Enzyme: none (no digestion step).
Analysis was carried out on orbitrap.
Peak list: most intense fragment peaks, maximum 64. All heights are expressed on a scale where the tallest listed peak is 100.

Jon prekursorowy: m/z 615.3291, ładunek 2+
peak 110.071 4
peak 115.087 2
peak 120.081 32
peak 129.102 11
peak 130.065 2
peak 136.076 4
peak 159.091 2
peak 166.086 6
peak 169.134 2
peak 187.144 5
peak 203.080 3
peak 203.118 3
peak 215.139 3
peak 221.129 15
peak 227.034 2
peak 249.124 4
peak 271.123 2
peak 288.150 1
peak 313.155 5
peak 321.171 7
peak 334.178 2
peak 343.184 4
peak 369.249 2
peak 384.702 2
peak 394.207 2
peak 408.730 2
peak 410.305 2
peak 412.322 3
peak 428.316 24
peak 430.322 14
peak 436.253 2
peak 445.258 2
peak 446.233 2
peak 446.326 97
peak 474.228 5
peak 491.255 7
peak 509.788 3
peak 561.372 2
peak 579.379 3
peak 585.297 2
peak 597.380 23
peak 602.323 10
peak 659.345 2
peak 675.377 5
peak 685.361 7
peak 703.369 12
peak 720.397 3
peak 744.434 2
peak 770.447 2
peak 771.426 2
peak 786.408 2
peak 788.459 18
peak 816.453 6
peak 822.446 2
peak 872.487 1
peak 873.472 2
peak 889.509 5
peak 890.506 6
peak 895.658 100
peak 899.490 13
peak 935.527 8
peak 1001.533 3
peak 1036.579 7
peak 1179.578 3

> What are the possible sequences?
RMWKTLTFF
Confidence in the match: 99%
Could also be: -

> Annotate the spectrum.
120.081 is immonium F; 159.091 is immonium W; 166.086 is y1; 271.123 is b2-NH3; 288.150 is b2; 313.155 is y2; 343.184 is b5-H2O++; 408.730 is b6++; 446.233 is a3; 474.228 is b3; 585.297 is b4-NH3; 602.323 is b4; 675.377 is a5; 685.361 is b5-H2O; 703.369 is b5; 788.459 is a6; 816.453 is b6; 899.490 is b7-H2O

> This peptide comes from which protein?
Cytochrome c oxidase subunit 6A1, mitochondrial (COX6A1, P12074), residues 36 to 44.

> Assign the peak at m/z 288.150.
The peak at m/z 288.150 comes from b2, that is, the first 2 residues (RM), charge 1+.

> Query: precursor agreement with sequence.
Against the calculated m/z of 615.3286, the error is +0.8 ppm.